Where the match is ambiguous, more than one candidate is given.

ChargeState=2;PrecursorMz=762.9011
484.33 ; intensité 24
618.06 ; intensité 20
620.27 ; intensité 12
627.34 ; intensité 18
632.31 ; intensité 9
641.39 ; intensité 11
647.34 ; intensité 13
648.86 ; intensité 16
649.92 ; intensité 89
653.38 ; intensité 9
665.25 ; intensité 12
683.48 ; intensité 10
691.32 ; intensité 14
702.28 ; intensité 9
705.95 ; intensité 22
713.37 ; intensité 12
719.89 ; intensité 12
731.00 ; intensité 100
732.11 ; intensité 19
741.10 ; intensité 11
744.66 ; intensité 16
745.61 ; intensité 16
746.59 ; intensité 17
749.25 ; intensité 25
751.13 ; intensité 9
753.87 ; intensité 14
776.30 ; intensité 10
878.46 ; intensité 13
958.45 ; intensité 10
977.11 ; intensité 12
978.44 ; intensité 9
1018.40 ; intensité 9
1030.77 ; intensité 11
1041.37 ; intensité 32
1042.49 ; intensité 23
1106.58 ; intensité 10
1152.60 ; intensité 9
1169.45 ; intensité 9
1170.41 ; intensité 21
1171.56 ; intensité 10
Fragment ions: 620.27 is y5+ | 749.25 is y6+ | 878.46 is y7+ | 1041.37 is y8+ | 1170.41 is y9+ | 649.92 is y10++ | 484.33 is b4+ | 647.34 is b5+ | 776.30 is b6+ | 1018.40 is b8+ | 753.87 is precursor-H2O++ | 1042.49 is y8+ iso1 | 1171.56 is y9+ iso1
Putative IDs:
1) LLKEYQ[Deamidated]ELM[Oxidation]NVK (confidence 99%)
Modifications: deamidation on Q6 and oxidation on M9; Elemental formula: C68H113N15O22S; Mass error: -1.9 ppm; Share of listed intensity explained: 41%; Bonds covered: 7 of 11; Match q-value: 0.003; Measured neutral mass: 1523.788 Da; Stretches of unproven order: M9-K12

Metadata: The biological material was derived from Homo sapiens. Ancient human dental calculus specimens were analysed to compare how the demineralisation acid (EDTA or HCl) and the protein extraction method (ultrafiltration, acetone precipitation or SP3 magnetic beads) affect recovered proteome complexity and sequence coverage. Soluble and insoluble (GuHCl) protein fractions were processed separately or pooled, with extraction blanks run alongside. Conditions of this sample: material: ancient dental calculus. Proteins were subjected to digestion with trypsin. Fragment masses are of low resolution, good to about 0.5 m/z.